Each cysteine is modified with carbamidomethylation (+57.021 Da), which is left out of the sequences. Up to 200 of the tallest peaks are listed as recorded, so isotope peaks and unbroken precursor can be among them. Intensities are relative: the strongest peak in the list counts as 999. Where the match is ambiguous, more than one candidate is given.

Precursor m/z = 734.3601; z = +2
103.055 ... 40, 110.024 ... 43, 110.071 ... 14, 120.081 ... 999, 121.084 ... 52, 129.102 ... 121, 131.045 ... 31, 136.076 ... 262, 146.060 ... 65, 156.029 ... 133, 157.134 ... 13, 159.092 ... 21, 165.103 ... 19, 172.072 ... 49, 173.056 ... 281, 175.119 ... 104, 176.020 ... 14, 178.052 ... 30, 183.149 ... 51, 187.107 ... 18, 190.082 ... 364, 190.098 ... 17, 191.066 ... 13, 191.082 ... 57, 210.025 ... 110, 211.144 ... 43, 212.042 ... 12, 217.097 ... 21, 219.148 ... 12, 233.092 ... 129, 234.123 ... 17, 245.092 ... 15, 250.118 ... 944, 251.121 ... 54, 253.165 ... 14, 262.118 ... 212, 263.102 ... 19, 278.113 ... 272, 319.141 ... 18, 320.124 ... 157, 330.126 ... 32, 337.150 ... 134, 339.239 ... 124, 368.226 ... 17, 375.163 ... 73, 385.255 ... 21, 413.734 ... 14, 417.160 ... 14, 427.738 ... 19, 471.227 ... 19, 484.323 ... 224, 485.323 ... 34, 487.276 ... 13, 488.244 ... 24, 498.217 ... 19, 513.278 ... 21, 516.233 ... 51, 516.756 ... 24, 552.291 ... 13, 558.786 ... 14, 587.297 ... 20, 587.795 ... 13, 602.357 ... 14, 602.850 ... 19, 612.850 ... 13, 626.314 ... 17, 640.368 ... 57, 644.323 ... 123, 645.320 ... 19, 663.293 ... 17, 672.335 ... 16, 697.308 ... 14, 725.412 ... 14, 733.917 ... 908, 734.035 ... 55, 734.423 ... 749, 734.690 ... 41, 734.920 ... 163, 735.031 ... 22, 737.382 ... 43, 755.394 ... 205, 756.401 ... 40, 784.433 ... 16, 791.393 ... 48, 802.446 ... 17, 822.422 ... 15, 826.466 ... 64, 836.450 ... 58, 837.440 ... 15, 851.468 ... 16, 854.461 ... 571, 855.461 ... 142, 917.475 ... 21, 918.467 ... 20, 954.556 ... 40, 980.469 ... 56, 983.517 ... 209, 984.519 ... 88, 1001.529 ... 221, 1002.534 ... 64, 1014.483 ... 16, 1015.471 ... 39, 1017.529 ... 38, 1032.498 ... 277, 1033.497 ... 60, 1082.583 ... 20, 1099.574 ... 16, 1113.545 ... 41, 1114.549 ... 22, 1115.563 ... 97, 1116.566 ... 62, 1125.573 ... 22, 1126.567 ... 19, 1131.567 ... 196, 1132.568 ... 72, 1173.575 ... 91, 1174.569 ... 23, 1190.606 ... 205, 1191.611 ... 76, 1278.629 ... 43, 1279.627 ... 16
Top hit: NYPLKSVDDVFNG
Confidence: firm, 99%
Formula: C66H98N16O22
Calculated mass: 1466.7042 Da
Precursor error: +1.0 ppm
Bond coverage: 8 of 12
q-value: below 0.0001
Protein match: NADP-dependent malic enzyme (PA5046, Q9HUD3)
Fragment matches: 120.081 F immonium, 121.084 F immonium iso1, 136.076 Y immonium, 172.072 y2-H2O, 173.056 y2-NH3, 183.149 internal PL-CO, 187.107 internal SV, 190.082 y2, 211.144 internal PL, 234.123 internal FN-CO, 250.118 a2, 251.121 a2 iso1, 262.118 internal FN, 278.113 b2, 319.141 y3-H2O, 320.124 y3-NH3, 330.126 internal VDD, 337.150 y3, 339.239 internal PLK, 375.163 b3, 417.160 internal SVDD, 471.227 b4-NH3, 516.756 b9++, 587.297 y11-NH3++, 587.795 y11-NH3++ iso1, 640.368 internal PLKSVD, 784.433 b7-H2O, 802.446 b7, 917.475 b8, 980.469 y9, 1014.483 b9-H2O, 1015.471 b9-NH3, 1032.498 b9, 1033.497 b9 iso1, 1131.567 b10, 1132.568 b10 iso1, 1173.575 y11-NH3, 1174.569 y11-NH3 iso1, 1190.606 y11, 1191.611 y11 iso1, 1278.629 b11, 1279.627 b11 iso1

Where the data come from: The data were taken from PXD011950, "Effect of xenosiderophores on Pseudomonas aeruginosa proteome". Sample species: Pseudomonas aeruginosa PAO1. Recorded for this sample: strain: PAO1; material: cell lysate; medium: iron-starvation medium. The digest was prepared with trypsin. Source instrument: Q Exactive.